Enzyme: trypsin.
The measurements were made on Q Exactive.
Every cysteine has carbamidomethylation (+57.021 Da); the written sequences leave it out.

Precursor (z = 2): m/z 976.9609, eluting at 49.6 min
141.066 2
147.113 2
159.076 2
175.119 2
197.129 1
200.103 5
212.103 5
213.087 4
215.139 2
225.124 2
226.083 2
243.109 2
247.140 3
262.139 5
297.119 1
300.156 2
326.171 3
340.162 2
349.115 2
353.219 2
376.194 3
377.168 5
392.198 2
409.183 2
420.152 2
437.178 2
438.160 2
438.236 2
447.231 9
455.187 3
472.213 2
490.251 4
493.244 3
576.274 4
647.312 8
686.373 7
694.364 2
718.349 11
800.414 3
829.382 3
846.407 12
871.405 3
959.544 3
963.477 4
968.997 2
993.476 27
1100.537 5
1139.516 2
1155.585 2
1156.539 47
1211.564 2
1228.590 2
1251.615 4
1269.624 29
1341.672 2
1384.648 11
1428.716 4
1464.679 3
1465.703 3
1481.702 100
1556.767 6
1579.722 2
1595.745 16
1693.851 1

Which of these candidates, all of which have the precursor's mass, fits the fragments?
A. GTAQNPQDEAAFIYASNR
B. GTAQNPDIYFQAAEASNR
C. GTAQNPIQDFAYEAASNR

B - GTAQNPDIYFQAAEASNR.

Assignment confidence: confident, 99%
Fragment matches:
| m/z | ion |
|---|---|
| 141.066 | b2-H2O |
| 159.076 | b2 |
| 175.119 | y1 |
| 200.103 | int. AQ |
| 212.103 | b3-H2O |
| 213.087 | int. PD |
| 243.109 | int. QN |
| 326.171 | int. PDI |
| 340.162 | b4-H2O |
| 376.194 | y3 |
| 447.231 | y4 |
| 455.187 | b5-NH3 |
| 472.213 | b5 |
| 576.274 | y5 |
| 647.312 | y6 |
| 718.349 | y7 |
| 829.382 | y8-NH3 |
| 846.407 | y8 |
| 993.476 | y9 |
| 1139.516 | y10-NH3 |
| 1156.539 | y10 |
| 1251.615 | y11-H2O |
| 1269.624 | y11 |
| 1384.648 | y12 |
| 1464.679 | y13-NH3 |
| 1481.702 | y13 |
| 1595.745 | y14 |